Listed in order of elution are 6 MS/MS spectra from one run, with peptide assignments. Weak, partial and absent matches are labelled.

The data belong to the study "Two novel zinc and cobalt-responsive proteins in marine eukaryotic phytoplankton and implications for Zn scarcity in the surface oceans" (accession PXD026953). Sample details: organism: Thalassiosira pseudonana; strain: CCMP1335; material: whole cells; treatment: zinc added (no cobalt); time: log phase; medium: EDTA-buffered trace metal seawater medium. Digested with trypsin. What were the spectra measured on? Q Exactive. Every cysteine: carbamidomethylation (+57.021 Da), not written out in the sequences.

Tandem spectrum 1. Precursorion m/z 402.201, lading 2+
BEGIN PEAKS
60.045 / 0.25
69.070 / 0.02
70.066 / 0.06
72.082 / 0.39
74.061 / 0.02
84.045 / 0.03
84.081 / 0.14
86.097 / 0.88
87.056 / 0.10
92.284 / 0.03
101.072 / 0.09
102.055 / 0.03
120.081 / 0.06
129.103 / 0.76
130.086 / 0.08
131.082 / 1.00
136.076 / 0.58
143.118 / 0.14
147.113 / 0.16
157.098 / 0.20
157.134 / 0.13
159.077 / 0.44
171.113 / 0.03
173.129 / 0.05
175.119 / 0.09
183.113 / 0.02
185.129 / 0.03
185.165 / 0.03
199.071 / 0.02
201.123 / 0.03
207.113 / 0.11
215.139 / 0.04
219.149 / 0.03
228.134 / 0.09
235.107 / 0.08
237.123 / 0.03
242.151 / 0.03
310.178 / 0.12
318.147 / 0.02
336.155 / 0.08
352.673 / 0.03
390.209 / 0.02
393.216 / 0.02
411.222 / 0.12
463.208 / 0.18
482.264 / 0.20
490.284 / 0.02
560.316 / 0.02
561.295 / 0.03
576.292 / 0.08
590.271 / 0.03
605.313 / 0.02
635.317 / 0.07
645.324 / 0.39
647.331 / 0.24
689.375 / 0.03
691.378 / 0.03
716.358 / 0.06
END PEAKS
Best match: SAYATYK - 95%
Residues whose order the peaks leave open: none
Ion assignments: 60.045 a1, 74.061 Imm-T, 84.081 Imm-K-17, 129.103 y1-18, 130.086 y1-17, 131.082 a2, 136.076 Imm-Y, 147.113 y1, 159.077 b2, 207.113 internal AY-28, 235.107 internal AY, 310.178 y2, 318.147 internal YAT-18, 336.155 internal YAT, 393.216 y3-18, 411.222 y3, 482.264 y4, 645.324 y5, 716.358 y6

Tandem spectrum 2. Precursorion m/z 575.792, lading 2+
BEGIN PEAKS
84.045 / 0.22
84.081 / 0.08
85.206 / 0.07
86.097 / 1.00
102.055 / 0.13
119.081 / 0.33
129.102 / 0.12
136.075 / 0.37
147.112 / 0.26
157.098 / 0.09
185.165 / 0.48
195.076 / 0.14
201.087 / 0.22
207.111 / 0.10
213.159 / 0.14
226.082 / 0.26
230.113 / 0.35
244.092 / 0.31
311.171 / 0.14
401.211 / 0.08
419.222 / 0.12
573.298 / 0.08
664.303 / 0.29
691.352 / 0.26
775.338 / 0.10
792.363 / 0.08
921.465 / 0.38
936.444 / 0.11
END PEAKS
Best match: unassigned

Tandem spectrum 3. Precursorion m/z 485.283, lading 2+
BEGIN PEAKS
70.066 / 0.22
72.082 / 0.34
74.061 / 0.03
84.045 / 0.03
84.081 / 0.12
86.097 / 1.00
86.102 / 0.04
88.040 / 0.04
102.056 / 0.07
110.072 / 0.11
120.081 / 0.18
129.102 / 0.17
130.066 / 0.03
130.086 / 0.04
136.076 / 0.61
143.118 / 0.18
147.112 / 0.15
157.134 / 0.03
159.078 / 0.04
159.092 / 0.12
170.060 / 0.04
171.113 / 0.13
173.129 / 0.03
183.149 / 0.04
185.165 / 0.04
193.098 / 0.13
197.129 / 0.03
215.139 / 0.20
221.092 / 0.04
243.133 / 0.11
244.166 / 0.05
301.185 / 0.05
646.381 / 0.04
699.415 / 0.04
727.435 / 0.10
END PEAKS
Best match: EIEAILGPK - 55%
Ion assignments: 70.066 Imm-P, 84.045 Imm-E-18, 84.081 Imm-K-17, 86.097 Imm-L/I, 102.056 a1, 129.102 y1-18, 130.086 y1-17, 143.118 internal LG-28, 147.112 y1, 171.113 internal LG, 215.139 a2, 243.133 b2, 244.166 y2, 301.185 y3, 727.435 y7

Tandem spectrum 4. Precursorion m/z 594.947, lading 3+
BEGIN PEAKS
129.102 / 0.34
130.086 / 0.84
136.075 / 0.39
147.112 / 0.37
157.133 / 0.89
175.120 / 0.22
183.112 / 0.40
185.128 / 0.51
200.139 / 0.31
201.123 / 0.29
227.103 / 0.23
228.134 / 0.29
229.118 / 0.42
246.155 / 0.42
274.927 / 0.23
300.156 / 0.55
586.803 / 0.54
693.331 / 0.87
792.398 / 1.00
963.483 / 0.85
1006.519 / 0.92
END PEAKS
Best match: no reliable match

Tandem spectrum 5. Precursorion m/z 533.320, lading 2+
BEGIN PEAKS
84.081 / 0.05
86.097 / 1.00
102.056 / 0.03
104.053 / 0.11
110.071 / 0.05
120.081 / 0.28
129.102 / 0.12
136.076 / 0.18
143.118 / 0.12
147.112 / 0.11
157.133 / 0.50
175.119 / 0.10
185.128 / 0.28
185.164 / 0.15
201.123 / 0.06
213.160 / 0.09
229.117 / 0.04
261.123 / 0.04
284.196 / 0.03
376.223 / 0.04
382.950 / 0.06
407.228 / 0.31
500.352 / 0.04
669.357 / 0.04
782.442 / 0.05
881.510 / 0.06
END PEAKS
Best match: AIVIYVPYK - 85%
Residues whose order the peaks leave open: A1-I2, Y5-V6, P7-Y8
Ion assignments: 84.081 Imm-K-17, 86.097 Imm-L/I, 129.102 y1-18, 136.076 Imm-Y, 147.112 y1, 157.133 a2, 185.128 b2, 185.164 internal IV-28, 213.160 internal IV, 261.123 internal PY, 284.196 b3, 376.223 internal VIY, 407.228 y3, 669.357 y5, 782.442 y6, 881.510 y7

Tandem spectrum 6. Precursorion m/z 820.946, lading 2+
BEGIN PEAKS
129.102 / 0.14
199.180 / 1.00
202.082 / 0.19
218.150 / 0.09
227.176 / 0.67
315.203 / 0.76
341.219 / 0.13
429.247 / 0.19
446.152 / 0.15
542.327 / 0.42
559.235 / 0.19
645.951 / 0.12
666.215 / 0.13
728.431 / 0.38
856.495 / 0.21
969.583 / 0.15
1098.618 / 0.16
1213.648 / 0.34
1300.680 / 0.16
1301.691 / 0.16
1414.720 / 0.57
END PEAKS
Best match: IINSDEIQSVLNPAK - 98%
Residues whose order the peaks leave open: S9-V10, A14-K15
Ion assignments: 129.102 y1-18, 199.180 a2, 202.082 internal NS, 218.150 y2, 227.176 b2, 315.203 y3, 341.219 b3, 429.247 y4, 446.152 internal NSDE, 542.327 y5, 728.431 y7, 856.495 y8, 969.583 y9, 1098.618 y10, 1213.648 y11, 1300.680 y12, 1301.691 y12 iso1, 1414.720 y13